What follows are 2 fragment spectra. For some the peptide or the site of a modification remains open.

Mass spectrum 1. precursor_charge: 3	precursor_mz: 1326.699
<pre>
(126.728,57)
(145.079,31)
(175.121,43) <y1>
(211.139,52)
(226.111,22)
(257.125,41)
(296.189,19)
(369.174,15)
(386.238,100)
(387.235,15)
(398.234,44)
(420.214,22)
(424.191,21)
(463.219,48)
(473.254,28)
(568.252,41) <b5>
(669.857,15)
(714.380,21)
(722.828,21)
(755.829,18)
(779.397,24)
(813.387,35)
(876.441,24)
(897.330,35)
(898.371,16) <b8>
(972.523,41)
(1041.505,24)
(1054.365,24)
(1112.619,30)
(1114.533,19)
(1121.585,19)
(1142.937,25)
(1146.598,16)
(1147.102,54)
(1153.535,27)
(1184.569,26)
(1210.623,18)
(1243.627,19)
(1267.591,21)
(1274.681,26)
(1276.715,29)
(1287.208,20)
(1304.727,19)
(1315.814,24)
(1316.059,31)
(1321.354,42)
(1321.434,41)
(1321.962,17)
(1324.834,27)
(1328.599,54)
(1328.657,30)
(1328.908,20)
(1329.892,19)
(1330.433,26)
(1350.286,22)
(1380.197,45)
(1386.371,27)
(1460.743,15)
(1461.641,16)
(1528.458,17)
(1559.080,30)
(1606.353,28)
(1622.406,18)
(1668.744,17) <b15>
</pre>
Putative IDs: {"HLEGMSDQAIMDLNLPTGIPIVYELDAALKPTKPMR": "50%", "something unlisted": "50%"}

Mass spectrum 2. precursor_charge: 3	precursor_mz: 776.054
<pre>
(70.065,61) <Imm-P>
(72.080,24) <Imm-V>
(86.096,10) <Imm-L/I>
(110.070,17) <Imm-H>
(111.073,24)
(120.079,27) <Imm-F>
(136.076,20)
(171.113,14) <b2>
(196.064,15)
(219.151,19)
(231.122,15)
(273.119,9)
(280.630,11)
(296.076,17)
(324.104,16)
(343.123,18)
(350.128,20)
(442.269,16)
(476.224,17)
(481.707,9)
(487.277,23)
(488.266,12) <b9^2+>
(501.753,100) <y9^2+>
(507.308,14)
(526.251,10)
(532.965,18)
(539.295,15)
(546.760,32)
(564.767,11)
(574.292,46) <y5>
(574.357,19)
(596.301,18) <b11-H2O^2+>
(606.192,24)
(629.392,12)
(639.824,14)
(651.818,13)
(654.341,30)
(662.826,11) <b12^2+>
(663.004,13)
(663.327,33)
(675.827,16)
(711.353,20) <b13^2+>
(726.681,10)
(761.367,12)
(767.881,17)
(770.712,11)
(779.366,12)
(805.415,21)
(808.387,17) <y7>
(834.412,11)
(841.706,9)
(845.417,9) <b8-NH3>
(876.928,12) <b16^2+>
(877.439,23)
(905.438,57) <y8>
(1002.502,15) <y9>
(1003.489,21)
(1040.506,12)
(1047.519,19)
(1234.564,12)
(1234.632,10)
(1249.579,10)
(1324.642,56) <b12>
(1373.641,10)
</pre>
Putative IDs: {"VATQDHPLLFSDPPFSPSTNR": "90%"}
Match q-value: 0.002 | Organism: Equus caballus

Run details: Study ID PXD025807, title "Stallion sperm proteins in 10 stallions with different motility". The sample under study is from Equus caballus. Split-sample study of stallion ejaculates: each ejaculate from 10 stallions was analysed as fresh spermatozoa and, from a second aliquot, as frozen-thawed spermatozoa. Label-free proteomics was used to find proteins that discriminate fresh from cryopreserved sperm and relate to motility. Proteins were digested with trypsin. Fragment ions were generated by CID.